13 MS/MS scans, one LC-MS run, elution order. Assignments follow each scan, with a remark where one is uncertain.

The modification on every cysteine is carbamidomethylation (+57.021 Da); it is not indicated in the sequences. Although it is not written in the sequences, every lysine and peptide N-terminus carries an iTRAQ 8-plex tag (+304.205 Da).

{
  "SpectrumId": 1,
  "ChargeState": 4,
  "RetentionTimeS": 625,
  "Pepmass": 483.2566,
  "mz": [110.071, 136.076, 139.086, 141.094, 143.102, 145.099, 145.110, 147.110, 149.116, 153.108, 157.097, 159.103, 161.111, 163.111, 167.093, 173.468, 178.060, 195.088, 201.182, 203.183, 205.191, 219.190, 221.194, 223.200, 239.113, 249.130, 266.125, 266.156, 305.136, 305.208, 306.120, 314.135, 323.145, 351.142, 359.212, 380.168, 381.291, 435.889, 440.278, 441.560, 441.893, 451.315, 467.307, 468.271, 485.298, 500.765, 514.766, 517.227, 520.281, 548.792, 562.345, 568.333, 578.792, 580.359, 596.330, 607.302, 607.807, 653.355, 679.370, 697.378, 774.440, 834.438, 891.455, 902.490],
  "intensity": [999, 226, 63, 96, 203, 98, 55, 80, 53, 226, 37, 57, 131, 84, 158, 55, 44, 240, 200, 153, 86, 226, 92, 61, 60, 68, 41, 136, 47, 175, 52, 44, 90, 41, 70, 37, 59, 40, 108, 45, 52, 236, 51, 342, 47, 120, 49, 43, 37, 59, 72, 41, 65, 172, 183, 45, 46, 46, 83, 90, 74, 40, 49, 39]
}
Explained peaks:
  110.07 immonium H
  136.08 immonium Y
  167.09 internal HG-CO
  195.09 internal HG
  239.11 internal TH
  266.13 internal HQ
  323.15 internal GHQ
  359.21 y(3)²⁺
  380.17 internal GHQG
  440.28 a(1)
  451.32 y(1)
  468.27 b(1)
  514.77 b(6)²⁺
  520.28 y(6)²⁺
  548.79 y(7)²⁺
  562.35 y(2)-H2O
  568.33 a(2)
  578.79 b(7)²⁺
  580.36 y(2)
  596.33 b(2)
  607.30 b(8)²⁺
  607.81 b(8)²⁺ isotope
  679.37 b(3)-H2O
  697.38 b(3)
  774.44 y(4)
  834.44 b(4)
  891.46 b(5)
  902.49 y(5)
Best candidate: YQTHGHQGHEK
How sure: secure
Modifications: only the fixed ones; Matched intensity: 54%; Stretches of unproven order: none

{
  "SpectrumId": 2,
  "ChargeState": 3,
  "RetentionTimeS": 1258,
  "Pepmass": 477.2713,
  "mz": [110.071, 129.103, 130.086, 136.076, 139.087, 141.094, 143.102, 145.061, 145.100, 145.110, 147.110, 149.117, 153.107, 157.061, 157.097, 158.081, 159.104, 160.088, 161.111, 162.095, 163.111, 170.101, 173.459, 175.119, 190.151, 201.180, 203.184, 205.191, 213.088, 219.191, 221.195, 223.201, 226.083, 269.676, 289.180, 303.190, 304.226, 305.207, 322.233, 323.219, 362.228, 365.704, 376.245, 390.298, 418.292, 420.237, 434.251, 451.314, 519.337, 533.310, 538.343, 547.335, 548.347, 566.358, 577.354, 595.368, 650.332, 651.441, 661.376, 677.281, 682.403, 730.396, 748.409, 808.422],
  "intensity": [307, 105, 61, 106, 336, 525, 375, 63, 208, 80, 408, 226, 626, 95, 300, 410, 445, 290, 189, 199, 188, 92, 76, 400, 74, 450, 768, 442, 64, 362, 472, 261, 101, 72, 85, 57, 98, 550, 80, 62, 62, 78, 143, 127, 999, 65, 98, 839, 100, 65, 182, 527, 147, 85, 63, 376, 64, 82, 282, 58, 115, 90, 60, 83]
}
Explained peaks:
  269.68 y(2)²⁺
  289.18 y(3)-H2O²⁺
  390.30 a(1)
  418.29 b(1)
  451.31 y(1)
  519.34 a(2)
  538.34 y(2)
  547.34 b(2)
  577.35 y(3)-H2O
  595.37 y(3)
  661.38 b(3)
  682.40 y(4)
  730.40 b(4)-H2O
  748.41 b(4)
Best candidate: LENSSGSK
How sure: uncertain
Alternative assignments: IENSSGSK (uncertain)

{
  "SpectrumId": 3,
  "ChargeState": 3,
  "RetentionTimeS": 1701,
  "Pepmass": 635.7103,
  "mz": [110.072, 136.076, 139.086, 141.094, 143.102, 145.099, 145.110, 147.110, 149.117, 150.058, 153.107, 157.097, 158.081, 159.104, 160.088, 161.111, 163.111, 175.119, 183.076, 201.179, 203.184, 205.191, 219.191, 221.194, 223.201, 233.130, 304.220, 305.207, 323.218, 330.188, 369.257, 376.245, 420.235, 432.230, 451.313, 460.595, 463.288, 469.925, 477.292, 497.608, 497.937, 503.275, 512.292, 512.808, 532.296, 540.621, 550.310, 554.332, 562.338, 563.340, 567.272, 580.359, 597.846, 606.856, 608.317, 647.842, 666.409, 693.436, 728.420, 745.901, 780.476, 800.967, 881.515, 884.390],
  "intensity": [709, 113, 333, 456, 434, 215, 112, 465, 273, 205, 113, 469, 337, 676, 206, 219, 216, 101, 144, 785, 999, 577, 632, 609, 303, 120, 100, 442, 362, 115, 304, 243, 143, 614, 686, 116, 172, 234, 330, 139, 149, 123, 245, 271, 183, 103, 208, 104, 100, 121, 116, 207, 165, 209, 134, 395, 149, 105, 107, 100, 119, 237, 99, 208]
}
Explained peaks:
  305.21 cleaved tag
  369.26 b(1)²⁺
  451.31 y(1)
  477.29 b(3)²⁺
  512.81 b(4)²⁺
  532.30 y(7)-H2O²⁺
  554.33 b(5)-H2O²⁺
  562.34 y(2)-H2O
  563.34 b(5)²⁺
  580.36 y(2)
  597.85 b(6)-H2O²⁺
  606.86 b(6)²⁺
  693.44 y(3)
  780.48 y(4)
  881.52 y(5)
Best candidate: KSEATSLEK
How sure: probable
Modifications: only the fixed ones; Matched intensity: 19%; Stretches of unproven order: S2-E3

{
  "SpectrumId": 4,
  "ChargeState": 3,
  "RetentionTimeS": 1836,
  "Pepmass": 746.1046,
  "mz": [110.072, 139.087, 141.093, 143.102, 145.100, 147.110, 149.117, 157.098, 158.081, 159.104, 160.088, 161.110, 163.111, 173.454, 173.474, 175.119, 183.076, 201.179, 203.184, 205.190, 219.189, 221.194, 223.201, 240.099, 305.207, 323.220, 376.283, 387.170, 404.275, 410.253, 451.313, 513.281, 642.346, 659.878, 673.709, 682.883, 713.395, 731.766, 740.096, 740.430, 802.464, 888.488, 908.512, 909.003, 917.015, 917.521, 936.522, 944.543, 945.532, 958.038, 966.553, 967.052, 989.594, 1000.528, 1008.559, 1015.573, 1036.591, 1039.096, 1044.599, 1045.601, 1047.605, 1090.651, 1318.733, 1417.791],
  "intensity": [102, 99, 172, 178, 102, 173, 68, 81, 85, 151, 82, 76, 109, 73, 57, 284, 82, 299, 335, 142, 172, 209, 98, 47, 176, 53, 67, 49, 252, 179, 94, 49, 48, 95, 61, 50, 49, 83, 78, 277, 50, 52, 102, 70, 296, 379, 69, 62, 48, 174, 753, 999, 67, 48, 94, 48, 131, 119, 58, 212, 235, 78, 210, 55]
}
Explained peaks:
  175.12 y(1)
  376.28 a(1)
  387.17 internal PMTG
  404.28 b(1)
  410.25 b(5)²⁺
  659.88 y(9)²⁺
  740.10 precursor-H2O³⁺
  740.43 precursor-NH3³⁺
  802.46 b(5)-NH3
  908.51 y(14)-NH3²⁺
  917.02 y(14)²⁺
  917.52 y(14)²⁺ isotope
  989.59 y(6)
  1090.65 y(7)
  1318.73 y(9)
  1417.79 y(10)
Best candidate: VGTTRVPMTGPVKER
How sure: probable
Modifications: only the fixed ones; Matched intensity: 27%; Stretches of unproven order: G2-R5, P7-M8, G10-E14

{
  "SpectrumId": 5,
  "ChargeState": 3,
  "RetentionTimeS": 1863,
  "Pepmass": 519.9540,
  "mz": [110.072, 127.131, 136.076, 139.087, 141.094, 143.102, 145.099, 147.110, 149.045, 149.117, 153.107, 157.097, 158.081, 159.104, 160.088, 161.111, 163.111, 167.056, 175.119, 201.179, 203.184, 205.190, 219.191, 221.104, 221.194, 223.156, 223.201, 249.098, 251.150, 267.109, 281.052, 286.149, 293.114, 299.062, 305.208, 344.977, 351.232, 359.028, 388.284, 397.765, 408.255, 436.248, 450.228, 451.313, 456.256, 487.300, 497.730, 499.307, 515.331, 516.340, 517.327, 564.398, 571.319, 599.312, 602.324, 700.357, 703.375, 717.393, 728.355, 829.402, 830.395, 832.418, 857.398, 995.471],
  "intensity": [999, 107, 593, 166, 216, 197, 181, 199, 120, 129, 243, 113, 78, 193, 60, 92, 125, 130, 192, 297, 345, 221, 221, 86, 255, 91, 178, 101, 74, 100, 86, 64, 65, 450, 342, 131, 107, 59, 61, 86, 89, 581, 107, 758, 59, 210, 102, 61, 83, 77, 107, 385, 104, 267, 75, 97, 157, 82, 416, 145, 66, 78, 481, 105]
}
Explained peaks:
  110.07 immonium H
  136.08 immonium Y
  249.10 internal EH-H2O
  251.15 internal HL
  267.11 internal EH
  293.11 internal YE
  305.21 cleaved tag
  351.23 y(3)²⁺
  408.26 a(1)
  436.25 b(1)
  451.31 y(1)
  497.73 b(5)²⁺
  564.40 y(2)
  571.32 a(2)
  599.31 b(2)
  700.36 a(3)
  728.36 b(3)
  829.40 a(4)
  857.40 b(4)
Best candidate: MYEEHLK
How sure: secure
Modifications: only the fixed ones; Matched intensity: 47%; Stretches of unproven order: none

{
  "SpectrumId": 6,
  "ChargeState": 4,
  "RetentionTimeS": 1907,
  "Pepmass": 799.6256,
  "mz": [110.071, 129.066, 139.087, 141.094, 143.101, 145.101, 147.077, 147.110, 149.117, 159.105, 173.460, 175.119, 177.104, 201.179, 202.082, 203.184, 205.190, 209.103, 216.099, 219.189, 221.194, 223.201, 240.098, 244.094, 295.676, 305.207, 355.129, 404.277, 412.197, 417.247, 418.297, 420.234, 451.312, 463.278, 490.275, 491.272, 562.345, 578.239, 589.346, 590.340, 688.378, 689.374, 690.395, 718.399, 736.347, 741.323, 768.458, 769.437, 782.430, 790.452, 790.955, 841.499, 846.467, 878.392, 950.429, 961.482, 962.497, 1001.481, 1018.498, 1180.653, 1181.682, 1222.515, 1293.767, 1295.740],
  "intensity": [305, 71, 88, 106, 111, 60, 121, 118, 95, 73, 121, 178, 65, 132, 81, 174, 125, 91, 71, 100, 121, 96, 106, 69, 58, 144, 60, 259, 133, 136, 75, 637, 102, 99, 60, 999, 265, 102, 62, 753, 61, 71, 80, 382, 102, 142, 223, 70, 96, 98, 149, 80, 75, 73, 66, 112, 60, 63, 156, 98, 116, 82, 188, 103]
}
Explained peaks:
  110.07 immonium H
  129.07 y(1)-H2O
  147.08 y(1)
  202.08 internal NS
  209.10 internal AH
  412.20 y(4)
  420.23 b(1)
  463.28 a(2)
  491.27 b(2)
  562.35 a(3)
  590.34 b(3)
  718.40 b(4)
  741.32 y(8)
  846.47 b(5)
  878.39 y(9)
  950.43 y(19)-NH3²⁺
  961.48 b(6)
  1001.48 b(7)-NH3
  1018.50 b(7)
  1222.52 y(12)
Best candidate: DAVQQDGFNSLNTAHATENHGTGNHGAQ
How sure: probable
Modifications: only the fixed ones; Matched intensity: 50%; Stretches of unproven order: F8-A16, T17-N19, G21-N24, H25-A27

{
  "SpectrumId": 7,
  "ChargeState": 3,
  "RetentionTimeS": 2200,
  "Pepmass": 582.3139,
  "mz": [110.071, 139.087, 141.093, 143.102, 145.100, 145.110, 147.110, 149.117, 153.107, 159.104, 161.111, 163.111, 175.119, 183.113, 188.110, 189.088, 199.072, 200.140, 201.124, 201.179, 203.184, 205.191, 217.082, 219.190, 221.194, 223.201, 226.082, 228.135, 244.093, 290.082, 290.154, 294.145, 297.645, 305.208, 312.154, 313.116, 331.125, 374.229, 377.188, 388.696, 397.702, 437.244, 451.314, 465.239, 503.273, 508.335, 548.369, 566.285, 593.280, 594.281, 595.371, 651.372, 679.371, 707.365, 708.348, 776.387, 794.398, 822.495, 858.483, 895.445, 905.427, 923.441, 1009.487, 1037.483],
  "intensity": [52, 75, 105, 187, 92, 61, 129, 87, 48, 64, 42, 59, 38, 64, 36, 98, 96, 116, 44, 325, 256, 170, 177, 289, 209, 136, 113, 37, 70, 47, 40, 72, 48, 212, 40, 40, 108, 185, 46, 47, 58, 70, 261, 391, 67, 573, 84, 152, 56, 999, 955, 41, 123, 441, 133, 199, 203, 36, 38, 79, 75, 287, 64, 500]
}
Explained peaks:
  189.09 internal SE-CO
  199.07 internal SE-H2O
  200.14 internal NI-CO
  217.08 internal SE
  226.08 internal EN-H2O
  228.14 internal NI
  244.09 internal EN
  331.13 internal SEN
  437.24 a(1)
  451.31 y(1)
  465.24 b(1)
  508.34 y(2)
  566.29 a(2)
  594.28 b(2)
  595.37 y(3)
  679.37 a(3)
  707.37 b(3)
  776.39 b(4)-H2O
  794.40 b(4)
  822.50 y(5)
  895.45 a(5)
  905.43 b(5)-H2O
  923.44 b(5)
  1009.49 a(6)
  1037.48 b(6)
Best candidate: CEISENISGK
How sure: secure
Modifications: only the fixed ones; Matched intensity: 62%; Stretches of unproven order: none

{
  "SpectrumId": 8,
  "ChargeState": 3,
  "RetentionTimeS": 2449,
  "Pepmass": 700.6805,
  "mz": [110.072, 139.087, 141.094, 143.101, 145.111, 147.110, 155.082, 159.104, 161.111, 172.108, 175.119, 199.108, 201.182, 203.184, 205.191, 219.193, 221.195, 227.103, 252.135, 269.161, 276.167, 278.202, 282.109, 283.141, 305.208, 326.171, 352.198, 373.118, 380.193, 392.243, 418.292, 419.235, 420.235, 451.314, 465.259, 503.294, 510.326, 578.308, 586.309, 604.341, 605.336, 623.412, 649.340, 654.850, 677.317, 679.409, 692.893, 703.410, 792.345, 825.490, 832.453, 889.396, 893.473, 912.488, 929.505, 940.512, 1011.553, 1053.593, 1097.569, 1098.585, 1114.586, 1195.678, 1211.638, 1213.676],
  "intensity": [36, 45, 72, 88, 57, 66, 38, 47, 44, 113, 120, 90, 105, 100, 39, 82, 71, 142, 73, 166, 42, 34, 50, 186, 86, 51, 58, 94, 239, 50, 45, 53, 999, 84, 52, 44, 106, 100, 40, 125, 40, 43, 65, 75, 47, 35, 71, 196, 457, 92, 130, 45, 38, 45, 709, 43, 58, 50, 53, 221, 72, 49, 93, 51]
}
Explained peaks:
  155.08 internal PG
  175.12 y(1)
  199.11 internal PE-CO
  227.10 internal PE
  252.14 internal PPG
  276.17 y(2)
  283.14 internal PGQ
  326.17 internal PEV
  373.12 internal PCD
  380.19 internal PPGQ
  392.24 a(1)
  465.26 y(8)²⁺
  503.29 y(4)
  604.34 y(5)
  654.85 y(12)²⁺
  677.32 b(3)
  703.41 y(6)
  792.35 b(4)
  832.45 y(7)
  889.40 b(5)
  929.51 y(8)
  1097.57 y(10)-NH3
  1114.59 y(10)
  1211.64 y(11)
Best candidate: DPCDPPGQPEVTNITR
How sure: secure
Modifications: only the fixed ones; Matched intensity: 47%; Stretches of unproven order: D1-C3, G7-Q8, N13-I14

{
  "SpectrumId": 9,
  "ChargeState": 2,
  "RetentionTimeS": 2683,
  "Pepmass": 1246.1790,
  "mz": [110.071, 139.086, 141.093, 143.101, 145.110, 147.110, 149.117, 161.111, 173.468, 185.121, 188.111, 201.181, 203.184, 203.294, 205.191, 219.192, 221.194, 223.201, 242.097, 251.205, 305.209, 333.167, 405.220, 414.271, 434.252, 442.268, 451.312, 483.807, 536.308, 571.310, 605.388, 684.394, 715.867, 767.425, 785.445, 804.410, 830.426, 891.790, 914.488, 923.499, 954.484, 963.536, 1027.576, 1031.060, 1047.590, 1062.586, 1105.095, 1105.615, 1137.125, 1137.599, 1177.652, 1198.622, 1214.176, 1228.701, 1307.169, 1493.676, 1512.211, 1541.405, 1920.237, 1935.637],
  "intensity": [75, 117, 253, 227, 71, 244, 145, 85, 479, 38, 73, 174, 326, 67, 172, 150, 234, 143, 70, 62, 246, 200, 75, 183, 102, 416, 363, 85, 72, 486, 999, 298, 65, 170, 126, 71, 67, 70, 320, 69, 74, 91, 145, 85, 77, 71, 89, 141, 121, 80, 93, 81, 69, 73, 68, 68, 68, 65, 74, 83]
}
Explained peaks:
  110.07 immonium H
  305.21 cleaved tag
  414.27 a(1)
  442.27 b(1)
  451.31 y(1)
  571.31 b(2)
  605.39 y(3)
  684.39 b(3)
  767.43 b(4)-H2O
  785.45 b(4)
  914.49 b(5)
  963.54 y(6)
  1027.58 b(6)
  1062.59 y(7)
  1177.65 y(8)
Best candidate: HELTEISTVDVETQPGK
How sure: secure
Modifications: only the fixed ones; Matched intensity: 43%; Stretches of unproven order: S7-V9, E12-Q14, P15-G16

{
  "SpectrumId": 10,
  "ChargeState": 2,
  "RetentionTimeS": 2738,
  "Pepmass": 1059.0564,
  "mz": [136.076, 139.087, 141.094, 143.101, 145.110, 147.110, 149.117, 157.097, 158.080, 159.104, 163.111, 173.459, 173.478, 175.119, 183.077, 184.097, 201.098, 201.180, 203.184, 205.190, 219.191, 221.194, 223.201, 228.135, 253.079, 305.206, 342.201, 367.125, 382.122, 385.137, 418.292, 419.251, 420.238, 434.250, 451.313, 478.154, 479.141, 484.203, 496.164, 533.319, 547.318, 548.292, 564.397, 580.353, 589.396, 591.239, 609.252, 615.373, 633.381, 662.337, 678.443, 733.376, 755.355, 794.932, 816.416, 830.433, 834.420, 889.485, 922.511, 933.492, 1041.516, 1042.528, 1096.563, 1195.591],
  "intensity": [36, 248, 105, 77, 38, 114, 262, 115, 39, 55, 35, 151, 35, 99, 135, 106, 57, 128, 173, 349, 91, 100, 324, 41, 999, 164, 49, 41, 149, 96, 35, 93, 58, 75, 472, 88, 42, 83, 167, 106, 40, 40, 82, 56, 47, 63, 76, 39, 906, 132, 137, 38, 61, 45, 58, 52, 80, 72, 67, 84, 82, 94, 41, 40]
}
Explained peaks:
  136.08 immonium Y
  419.25 b(1)
  451.31 y(1)
  547.32 b(2)
  580.35 y(2)
  662.34 b(3)
  733.38 b(4)
  816.42 b(5)-H2O
  834.42 b(5)
  922.51 y(6)
  933.49 b(6)
  1096.56 b(7)
Best candidate: NQDATVYVGGLDEK
How sure: probable
Modifications: only the fixed ones; Matched intensity: 15%; Stretches of unproven order: G9-D12

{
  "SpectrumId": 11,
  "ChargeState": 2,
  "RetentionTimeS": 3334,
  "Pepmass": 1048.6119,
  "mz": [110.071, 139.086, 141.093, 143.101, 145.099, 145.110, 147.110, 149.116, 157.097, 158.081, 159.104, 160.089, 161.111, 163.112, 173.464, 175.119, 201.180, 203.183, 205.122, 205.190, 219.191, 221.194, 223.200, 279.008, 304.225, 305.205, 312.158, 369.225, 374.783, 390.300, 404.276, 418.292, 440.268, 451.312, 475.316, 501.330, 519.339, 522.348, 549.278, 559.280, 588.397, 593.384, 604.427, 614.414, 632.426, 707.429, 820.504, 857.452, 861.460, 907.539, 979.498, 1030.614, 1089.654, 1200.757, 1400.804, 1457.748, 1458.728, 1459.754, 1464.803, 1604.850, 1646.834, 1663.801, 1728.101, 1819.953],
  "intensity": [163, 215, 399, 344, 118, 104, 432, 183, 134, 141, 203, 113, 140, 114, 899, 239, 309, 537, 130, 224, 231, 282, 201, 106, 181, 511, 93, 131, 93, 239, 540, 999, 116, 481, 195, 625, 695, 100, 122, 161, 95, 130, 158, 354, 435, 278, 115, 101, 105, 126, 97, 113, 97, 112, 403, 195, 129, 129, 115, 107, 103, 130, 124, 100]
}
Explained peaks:
  390.30 a(1)
  418.29 b(1)
  451.31 y(1)
  501.33 b(2)-H2O
  519.34 b(2)
  522.35 y(2)
  593.38 y(3)
  604.43 a(3)
  614.41 b(3)-H2O
  632.43 b(3)
  707.43 y(4)
  820.50 y(5)
  907.54 y(6)
  1464.80 y(11)
Best candidate: ITIPVDM(ox)VSINAAK
How sure: secure
Modifications: oxidation on M7; Matched intensity: 32%; Stretches of unproven order: P4-V8

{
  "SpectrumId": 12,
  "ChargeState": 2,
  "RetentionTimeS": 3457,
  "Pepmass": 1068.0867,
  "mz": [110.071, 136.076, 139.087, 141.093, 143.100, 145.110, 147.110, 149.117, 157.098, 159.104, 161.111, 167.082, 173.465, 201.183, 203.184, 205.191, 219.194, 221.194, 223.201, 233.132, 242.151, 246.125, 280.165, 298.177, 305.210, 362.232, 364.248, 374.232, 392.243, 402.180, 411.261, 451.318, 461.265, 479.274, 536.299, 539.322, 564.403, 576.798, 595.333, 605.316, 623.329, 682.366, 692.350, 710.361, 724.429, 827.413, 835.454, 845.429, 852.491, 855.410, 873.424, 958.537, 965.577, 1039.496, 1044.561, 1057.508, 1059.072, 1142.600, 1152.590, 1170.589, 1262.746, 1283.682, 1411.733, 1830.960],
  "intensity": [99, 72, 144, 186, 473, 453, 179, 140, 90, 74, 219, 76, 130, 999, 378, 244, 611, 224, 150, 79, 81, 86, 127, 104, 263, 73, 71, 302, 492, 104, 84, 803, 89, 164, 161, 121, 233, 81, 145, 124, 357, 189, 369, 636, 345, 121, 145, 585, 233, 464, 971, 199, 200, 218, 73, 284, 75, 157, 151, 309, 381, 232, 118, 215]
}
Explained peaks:
  136.08 immonium Y
  242.15 internal LQ
  280.17 internal PSL-H2O
  298.18 internal PSL
  305.21 cleaved tag
  364.25 a(1)
  392.24 b(1)
  402.18 internal LQC
  411.26 internal PSLL
  451.32 y(1)
  461.27 b(2)-H2O
  479.27 b(2)
  536.30 b(3)
  539.32 internal PSLLQ
  564.40 y(2)
  595.33 a(4)
  605.32 b(4)-H2O
  623.33 b(4)
  682.37 a(5)
  692.35 b(5)-H2O
  710.36 b(5)
  724.43 y(3)
  835.45 y(4)-NH3
  845.43 a(6)
  852.49 y(4)
  855.41 b(6)-H2O
  873.42 b(6)
  965.58 y(5)
  1039.50 b(8)-H2O
  1057.51 b(8)
  1059.07 precursor-H2O²⁺
  1142.60 a(9)
  1152.59 b(9)-H2O
  1170.59 b(9)
  1262.75 y(8)
  1283.68 b(10)
  1411.73 b(11)
Best candidate: SSGSSYPSLLQCLK
How sure: secure
Modifications: only the fixed ones; Matched intensity: 61%; Stretches of unproven order: P7-S8

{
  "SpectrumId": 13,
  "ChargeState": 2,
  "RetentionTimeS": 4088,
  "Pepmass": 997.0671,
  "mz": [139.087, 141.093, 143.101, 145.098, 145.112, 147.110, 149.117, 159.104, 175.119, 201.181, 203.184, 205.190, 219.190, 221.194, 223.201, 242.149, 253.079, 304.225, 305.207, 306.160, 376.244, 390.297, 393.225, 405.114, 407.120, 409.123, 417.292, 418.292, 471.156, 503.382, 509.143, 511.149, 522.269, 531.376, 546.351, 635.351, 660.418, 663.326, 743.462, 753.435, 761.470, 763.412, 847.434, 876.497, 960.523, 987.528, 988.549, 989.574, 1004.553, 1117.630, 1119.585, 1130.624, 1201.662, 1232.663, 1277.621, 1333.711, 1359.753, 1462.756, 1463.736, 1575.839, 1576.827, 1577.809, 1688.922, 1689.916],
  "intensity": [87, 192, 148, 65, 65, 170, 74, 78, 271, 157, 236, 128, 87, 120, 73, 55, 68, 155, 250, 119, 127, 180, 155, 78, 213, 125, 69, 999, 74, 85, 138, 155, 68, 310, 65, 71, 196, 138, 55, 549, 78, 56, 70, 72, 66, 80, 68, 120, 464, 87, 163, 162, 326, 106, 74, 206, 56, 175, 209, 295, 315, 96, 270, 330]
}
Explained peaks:
  175.12 y(1)
  242.15 internal QL
  390.30 a(1)
  393.23 y(3)
  418.29 b(1)
  503.38 a(2)
  522.27 y(4)
  531.38 b(2)
  635.35 y(5)
  660.42 b(3)
  743.46 b(4)-H2O
  761.47 b(4)
  763.41 y(6)
  876.50 y(7)
  987.53 y(8)-NH3
  988.55 precursor-NH3²⁺
  989.57 b(6)
  1004.55 y(8)
  1117.63 b(7)
  1119.59 y(9)
  1232.66 y(10)
  1333.71 y(11)
  1462.76 y(12)
  1575.84 y(13)
Best candidate: LLETIDQLQLEFAR
How sure: secure
Modifications: only the fixed ones; Matched intensity: 42%; Stretches of unproven order: F12-A13

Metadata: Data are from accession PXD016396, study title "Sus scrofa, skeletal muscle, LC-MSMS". Sample origin: Sus scrofa domesticus. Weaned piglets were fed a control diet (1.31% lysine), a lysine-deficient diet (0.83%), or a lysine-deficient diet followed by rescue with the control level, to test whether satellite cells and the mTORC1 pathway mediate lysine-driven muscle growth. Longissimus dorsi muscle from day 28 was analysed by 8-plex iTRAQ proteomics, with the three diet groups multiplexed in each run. Conditions of this sample: run type: fraction series; strain: Duroc x Landrace x Large White crossbred; material: longissimus dorsi skeletal muscle; multiplexed diets: control (1.31% lysine), lysine deficiency (0.83% lysine), lysine rescue, pooled reference; fraction: 8. The digesting enzyme was trypsin. Run on Orbitrap Fusion, fragmented with HCD.